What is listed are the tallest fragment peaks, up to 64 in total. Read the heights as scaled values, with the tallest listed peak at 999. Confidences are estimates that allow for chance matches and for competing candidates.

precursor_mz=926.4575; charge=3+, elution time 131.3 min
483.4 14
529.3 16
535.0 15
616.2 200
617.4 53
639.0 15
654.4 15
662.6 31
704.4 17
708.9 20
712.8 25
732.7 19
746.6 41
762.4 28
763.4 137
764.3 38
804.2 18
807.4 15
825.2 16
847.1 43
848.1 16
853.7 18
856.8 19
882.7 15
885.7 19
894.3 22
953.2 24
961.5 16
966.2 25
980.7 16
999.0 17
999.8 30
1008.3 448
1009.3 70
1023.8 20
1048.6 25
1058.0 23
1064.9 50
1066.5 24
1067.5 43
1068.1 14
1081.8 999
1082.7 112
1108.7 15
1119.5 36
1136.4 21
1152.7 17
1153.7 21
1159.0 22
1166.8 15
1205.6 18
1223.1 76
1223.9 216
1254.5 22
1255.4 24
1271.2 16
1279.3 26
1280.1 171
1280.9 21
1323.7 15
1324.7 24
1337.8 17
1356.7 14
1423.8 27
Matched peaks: y6 616.2; y7 +F 763.4; y9 +FR 1066.5; y10 +S 1153.7; b13++ 662.6; b15++ +VT 762.4; b19++ 1008.3; b20++ +F 1081.8; b23++ +PGE 1223.1; b24++ +L 1280.1; y9-H2O 1048.6; y6 isotope 617.4; y7 isotope 764.3
Top hit: DDLNHLVSAVMAGVTTSFRFPGELNS [confident, 99%]
Modified residues: none | Precursor mass error: +0.6 ppm | Protein match: Tubulin beta chain (nda3, P05219) | Location: 223-248 | Protein's organism: Schizosaccharomyces pombe | Observed mass: 2776.351 Da | Order taken from the database: D1-G13, V14-T15, F18-R19, P21-E23, N25-S26

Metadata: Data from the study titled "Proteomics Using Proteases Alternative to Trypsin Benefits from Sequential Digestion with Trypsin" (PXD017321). Sample from Schizosaccharomyces pombe OY26. Data were collected with CID fragmentation on LTQ Orbitrap Elite. Expect fragment mass errors of up to 0.5 m/z.